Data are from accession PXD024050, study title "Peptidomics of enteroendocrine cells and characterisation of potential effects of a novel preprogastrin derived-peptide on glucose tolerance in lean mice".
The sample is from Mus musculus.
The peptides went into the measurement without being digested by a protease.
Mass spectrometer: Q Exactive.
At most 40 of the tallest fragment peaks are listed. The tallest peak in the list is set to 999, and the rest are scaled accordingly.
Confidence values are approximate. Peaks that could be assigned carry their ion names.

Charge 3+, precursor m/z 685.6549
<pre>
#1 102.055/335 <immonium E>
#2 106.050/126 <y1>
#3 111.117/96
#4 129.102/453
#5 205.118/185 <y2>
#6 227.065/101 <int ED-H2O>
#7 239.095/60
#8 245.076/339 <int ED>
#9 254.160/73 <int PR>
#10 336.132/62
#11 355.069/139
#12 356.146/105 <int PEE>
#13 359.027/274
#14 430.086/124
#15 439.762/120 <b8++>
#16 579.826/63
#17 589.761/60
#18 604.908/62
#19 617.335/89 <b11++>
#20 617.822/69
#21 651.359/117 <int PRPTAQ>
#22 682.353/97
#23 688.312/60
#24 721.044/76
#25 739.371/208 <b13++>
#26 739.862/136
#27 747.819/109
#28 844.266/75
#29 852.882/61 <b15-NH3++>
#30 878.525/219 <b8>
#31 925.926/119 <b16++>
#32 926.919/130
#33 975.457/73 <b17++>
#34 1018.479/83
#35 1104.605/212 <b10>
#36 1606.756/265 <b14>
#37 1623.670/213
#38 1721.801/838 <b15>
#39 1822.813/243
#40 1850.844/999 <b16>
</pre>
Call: KVPRPTAQPEEEDEDEVS
Estimated confidence: probable, 90%
PTMs: none
Elemental formula: C85H135N23O36
Mass error: -0.6 ppm
Intensity explained: 63%
Protein match: FK506-binding protein 15 (Fkbp15, Q6P9Q6)
Organism: Mus musculus
Order not fixed by the main ion series: K1-Q8, P9-E10, E12-D13